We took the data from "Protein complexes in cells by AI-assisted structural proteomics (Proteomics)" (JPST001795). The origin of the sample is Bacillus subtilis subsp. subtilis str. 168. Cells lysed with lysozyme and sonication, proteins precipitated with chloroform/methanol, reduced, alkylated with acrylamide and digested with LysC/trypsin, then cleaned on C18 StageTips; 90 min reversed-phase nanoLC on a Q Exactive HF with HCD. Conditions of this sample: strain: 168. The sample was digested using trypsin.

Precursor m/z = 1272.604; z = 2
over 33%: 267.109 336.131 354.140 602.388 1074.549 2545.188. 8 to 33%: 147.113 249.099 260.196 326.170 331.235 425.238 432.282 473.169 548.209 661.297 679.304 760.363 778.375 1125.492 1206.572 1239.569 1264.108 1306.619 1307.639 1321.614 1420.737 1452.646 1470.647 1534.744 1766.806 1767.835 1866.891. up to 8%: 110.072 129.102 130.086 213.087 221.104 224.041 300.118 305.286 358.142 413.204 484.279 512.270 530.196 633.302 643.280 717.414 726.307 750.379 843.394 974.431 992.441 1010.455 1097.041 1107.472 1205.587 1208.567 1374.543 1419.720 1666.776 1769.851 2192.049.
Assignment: EHSPDLVTMDITMPEMDGITALK
Certainty: 99%
Mods: none
Formula: C108H178N26O38S3
Calculated mass: 2543.1957 Da
Backbone bonds with an ion: 15 of 22
Protein match: Chemotaxis protein CheY (cheY, P24072)
Location: 45-67
Taxon: Bacillus subtilis
Neutral mass: 2543.193 Da
Order not fixed by the main ion series: E1-H2, P4-L6, T8-M9, P14-M16, G18-I19
Fragment annotation:
147.11 y1 +K
260.20 y2 +L
331.24 y3 +A
432.28 y4 +T
602.39 y6 +GI
717.41 y7 +D
1074.55 y10 +PEM
1205.59 y11 +M
1306.62 y12 +T
1419.72 y13 +I
1534.74 y14 +D
267.11 b2 +EH
354.14 b3 +S
679.30 b6 +PDL
778.38 b7 +V
1010.46 b9 +TM
1125.49 b10 +D
1470.65 b13 +ITM
129.10 y1-H2O
130.09 y1-NH3
249.10 b2-H2O
336.13 b3-H2O
548.21 b5-H2O
661.30 b6-H2O
760.36 b7-H2O
992.44 b9-H2O
1321.61 b12-H2O
1452.65 b13-H2O
750.38 a7
1264.11 precursor-NH3²⁺
213.09 int. PD
300.12 int. SPD
326.17 int. PDL
358.14 int. MPE
413.20 int. SPDL
425.24 int. PDLV
473.17 int. PEMD
110.07 imm H